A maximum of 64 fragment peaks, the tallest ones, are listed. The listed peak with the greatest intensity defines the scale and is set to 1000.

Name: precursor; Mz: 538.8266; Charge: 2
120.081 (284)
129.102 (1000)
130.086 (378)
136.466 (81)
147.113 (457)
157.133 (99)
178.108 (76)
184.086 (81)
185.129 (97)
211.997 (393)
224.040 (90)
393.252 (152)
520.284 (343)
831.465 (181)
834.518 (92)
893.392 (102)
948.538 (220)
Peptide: KNSQILFVK
Est. probability: 99%
Monoisotopic mass: 1075.6390 Da
Precursor mass error: -0.3 ppm
Explained intensity: 67%
Bond coverage: 5 of 8
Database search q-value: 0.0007
Protein's organism: Bacillus subtilis
Order taken from the database: S3-L6
Peak assignments:
147.113 → y1
393.252 → y3
834.518 → y7
948.538 → y8
831.465 → b7
129.102 → y1-H2O
130.086 → y1-NH3
120.081 → imm F

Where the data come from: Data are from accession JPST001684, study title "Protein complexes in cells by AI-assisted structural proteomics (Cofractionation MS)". The material is from Bacillus subtilis subsp. subtilis str. 168. Experimental condition: strain: 168. The proteins underwent trypsin digestion. What were the spectra measured on? Q Exactive.